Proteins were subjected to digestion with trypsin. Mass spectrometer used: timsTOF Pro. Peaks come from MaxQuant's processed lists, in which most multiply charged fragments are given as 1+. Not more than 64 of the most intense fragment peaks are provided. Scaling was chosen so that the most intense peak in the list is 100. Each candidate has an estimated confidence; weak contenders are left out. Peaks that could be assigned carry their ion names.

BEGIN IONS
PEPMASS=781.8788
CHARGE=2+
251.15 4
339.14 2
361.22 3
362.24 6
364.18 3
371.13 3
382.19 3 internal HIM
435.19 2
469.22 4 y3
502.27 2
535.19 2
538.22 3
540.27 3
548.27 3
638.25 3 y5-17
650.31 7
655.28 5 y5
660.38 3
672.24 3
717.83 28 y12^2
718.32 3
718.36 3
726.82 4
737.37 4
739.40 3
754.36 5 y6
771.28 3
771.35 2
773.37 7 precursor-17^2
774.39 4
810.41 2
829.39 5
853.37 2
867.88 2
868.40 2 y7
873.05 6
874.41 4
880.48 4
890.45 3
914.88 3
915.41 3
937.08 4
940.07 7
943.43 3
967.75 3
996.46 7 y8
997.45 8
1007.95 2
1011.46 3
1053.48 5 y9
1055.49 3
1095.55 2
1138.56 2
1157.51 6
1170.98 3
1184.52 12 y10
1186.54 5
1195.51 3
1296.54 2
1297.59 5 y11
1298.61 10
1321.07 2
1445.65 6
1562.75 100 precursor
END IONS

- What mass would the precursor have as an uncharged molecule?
  Applying (m/z − 1.00728) × 2 yields 1561.743 Da.

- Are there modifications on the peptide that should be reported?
  No.

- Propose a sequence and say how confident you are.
  KHIMGQNVADYMR
Confidence: confident

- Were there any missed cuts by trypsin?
  n = 1; after K1.

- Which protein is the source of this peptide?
  Large ribosomal subunit protein uL18 (Rpl5, P47962), residues 197 to 209.